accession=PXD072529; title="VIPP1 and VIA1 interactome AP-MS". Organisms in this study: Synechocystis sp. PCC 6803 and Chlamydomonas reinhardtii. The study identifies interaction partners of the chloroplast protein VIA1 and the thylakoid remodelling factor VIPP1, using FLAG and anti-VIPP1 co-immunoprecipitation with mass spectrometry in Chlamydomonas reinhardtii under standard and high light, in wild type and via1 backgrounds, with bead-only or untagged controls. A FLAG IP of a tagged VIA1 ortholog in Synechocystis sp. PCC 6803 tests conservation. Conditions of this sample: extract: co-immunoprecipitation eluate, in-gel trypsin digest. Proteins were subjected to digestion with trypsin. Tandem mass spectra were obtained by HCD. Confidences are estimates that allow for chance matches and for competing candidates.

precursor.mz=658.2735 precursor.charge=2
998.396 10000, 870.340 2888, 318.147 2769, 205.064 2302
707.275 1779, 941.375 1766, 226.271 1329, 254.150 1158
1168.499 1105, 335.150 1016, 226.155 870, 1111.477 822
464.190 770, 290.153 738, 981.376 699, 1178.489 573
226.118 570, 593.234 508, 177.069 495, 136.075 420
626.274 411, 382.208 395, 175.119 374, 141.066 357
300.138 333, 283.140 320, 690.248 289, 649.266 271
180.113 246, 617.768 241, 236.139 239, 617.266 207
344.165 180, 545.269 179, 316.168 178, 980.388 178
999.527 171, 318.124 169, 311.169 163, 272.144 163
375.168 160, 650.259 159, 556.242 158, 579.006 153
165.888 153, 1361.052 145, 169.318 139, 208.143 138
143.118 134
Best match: M[Oxidation]GIGAYNEEC[Carbamidomethyl]R
Est. probability: 99%
Formula: C52H82N16O20S2
Share of listed intensity explained: 84%
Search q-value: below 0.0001
Stretches of unproven order: none
Explained peaks:
998.396 10000 (y8), 870.340 2888 (y6), 318.147 2769 (b3), 205.064 2302 (b2)
707.275 1779 (y5), 941.375 1766 (y7), 226.271 1329 (none), 254.150 1158 (b3-CH4SO)
1168.499 1105 (y10), 335.150 1016 (y2), 226.155 870 (none), 1111.477 822 (y9)
464.190 770 (y3), 290.153 738 (a3), 981.376 699 (y8-NH3), 1178.489 573 (none)
226.118 570 (none), 593.234 508 (y4), 177.069 495 (a2), 136.075 420 (Imm-Y)
626.274 411 (p-CH4SO++), 382.208 395 (b5-CH4SO), 175.119 374 (y1), 141.066 357 (b2-CH4SO)
300.138 333 (b3-H2O), 283.140 320 (none), 690.248 289 (y5-NH3), 649.266 271 (p-H2O++)
180.113 246 (none), 617.768 241 (none), 236.139 239 (none), 617.266 207 (none)
344.165 180 (none), 545.269 179 (b6-CH4SO), 316.168 178 (none), 980.388 178 (y8-H2O)
999.527 171 (none), 318.124 169 (y2-NH3), 311.169 163 (b4-CH4SO), 272.144 163 (none)
375.168 160 (b4), 650.259 159 (none), 556.242 158 (y9++), 579.006 153 (none)
165.888 153 (none), 1361.052 145 (none), 169.318 139 (none), 208.143 138 (none)
143.118 134 (none)